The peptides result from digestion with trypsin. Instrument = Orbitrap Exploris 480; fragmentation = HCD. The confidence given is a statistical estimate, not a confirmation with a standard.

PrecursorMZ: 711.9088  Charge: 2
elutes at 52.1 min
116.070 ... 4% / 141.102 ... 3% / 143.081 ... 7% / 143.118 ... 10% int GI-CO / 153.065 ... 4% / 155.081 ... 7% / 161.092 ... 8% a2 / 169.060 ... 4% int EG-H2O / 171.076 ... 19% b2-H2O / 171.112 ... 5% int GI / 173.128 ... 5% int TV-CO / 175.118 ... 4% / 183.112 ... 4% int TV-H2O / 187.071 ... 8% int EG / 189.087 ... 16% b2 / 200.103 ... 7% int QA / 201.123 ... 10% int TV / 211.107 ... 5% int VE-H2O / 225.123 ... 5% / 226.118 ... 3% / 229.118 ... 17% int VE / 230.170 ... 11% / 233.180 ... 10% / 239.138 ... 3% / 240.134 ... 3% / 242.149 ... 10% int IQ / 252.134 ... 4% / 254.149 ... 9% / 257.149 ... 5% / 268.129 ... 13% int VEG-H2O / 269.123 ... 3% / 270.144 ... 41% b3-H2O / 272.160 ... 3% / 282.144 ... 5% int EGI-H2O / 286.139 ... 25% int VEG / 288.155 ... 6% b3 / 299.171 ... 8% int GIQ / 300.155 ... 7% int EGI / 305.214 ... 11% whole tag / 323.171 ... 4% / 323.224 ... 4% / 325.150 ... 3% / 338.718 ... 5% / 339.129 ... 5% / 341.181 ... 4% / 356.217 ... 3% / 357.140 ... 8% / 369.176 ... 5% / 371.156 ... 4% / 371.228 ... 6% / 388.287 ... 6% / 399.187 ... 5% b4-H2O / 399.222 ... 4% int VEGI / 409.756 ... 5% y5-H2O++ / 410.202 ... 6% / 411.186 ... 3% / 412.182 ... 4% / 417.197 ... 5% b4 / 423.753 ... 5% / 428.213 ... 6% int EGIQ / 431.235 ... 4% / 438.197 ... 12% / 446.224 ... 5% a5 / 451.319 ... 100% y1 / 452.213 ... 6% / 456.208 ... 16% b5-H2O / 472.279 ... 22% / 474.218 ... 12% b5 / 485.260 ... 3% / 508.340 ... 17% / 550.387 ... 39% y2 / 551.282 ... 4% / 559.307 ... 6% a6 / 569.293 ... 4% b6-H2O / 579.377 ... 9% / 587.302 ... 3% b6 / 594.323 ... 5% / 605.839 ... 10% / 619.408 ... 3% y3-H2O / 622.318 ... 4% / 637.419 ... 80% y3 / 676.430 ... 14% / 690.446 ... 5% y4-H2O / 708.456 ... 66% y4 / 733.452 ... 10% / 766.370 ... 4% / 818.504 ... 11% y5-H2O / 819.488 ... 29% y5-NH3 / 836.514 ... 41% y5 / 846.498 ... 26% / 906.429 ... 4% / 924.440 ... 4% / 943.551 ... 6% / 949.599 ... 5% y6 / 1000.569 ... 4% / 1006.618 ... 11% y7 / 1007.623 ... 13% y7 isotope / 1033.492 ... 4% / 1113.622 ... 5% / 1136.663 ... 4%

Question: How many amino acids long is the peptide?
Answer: Its length is 11 residues.

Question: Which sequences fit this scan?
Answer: STVEGIQASVK(tmtpro)
Match confidence: confident
Alternatives: none

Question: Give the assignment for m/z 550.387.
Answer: The signal at m/z 550.387 is annotated y2: the last 2 residues (VK), charge 1+.

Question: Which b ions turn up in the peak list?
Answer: b2, b3, b4, b5 and b6.

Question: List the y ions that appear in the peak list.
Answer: y1, y2, y3, y4, y5, y6 and y7.

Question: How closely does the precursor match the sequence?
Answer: With a calculated m/z of 711.9098, the error comes to -1.4 ppm.